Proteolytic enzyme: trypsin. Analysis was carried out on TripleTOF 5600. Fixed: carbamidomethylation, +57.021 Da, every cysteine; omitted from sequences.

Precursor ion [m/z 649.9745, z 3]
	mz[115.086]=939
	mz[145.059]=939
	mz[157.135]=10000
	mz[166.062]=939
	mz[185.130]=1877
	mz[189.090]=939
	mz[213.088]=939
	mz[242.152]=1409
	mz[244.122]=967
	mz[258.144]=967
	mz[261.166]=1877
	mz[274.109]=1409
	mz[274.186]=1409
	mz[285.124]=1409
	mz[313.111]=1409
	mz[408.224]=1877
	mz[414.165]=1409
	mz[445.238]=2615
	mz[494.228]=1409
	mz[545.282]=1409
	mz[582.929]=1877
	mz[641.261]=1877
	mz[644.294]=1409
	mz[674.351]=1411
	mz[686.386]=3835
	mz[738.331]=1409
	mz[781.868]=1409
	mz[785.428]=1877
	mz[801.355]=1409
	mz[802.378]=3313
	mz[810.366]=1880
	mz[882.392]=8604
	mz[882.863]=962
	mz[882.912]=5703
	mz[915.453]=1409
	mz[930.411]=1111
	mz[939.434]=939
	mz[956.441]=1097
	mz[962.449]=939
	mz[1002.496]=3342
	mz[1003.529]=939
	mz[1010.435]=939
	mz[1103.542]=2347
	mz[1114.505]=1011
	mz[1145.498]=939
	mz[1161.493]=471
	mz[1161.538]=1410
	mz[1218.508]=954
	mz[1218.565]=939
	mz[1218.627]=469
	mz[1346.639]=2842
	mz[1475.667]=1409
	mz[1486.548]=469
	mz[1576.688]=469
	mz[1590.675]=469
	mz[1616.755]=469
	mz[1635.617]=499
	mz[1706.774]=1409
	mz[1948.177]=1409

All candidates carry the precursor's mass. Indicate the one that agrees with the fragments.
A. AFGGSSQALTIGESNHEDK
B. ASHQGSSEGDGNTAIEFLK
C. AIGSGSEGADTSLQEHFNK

Answer: C
Count of matched b and y ions: 0 for A, 0 for B and 16 for C.

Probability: 99%
Annotated peaks:
* 145.059 = GS internal
* 157.135 = a2
* 185.130 = b2
* 242.152 = b3
* 258.144 = IGS internal
* 408.224 = y3
* 545.282 = y4
* 644.294 = p-NH3+++
* 738.331 = y13++
* 781.868 = y14++
* 801.355 = y15-H2O++
* 802.378 = y6
* 810.366 = y15++
* 882.392 = y17++
* 915.453 = y7
* 930.411 = y18-NH3++
* 1002.496 = y8
* 1103.542 = y9
* 1218.565 = y10
* 1346.639 = y12
* 1475.667 = y13
* 1706.774 = y16